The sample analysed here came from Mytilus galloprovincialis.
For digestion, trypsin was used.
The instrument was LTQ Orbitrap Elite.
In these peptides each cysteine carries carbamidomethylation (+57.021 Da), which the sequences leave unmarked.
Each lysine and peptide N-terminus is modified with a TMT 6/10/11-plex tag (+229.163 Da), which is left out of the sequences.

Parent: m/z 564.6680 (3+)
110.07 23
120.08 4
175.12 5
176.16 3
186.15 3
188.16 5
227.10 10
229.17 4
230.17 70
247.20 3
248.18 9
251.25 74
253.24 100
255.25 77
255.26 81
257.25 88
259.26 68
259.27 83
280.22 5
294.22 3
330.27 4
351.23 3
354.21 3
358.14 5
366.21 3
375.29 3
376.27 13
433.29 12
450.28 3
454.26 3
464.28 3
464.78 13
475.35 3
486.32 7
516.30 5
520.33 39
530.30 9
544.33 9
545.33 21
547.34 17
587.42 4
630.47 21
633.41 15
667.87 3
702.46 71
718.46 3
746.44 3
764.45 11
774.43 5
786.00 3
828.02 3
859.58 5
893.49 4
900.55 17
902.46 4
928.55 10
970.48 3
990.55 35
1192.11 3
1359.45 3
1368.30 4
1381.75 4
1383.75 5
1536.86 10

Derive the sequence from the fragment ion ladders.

A neutral mass of 1690.982 Da follows from the precursor at m/z 564.6680 with charge 3+.

y series, reading in from the C-terminus, initial value water plus a proton (19.018):
y1 376.27: +357.25 = K(+229.16)
y2 433.29: +57.02 = G
y3 520.33: +87.04 = S
y4 633.41: +113.08 = L/I
y5 764.45: +131.04 = M
y6 893.49: +129.04 = E
y7 990.55: +97.06 = P
From the last y ion to the intact peptide (MH+): 701.44 = perhaps D + K(+229.16), after taking off the terminal +229.16 (order unknown)

b ladder from the N-terminus, baseline proton = 1.007:
b1 587.42: +586.41 = K(+229.16) with the terminal +229.16
b2 702.46: +115.04 = D
b4 928.55: +226.09 = perhaps E + P (order unknown)

The peptide in the match is KDPEMISGK, at 1690.990 Da by calculation. The ladders do not distinguish L from I.

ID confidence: 0.99
Fragment assignments: y1 376.27, y2 433.29, y3 520.33, y4 633.41, y5 764.45, y6 893.49, y7 990.55, b1 587.42, b1++ 294.22, b2 702.46, b4 928.55, b4++ 464.78, b5++ 530.30, y5-H2O 746.44, internal PEM 358.14, intact tag 230.17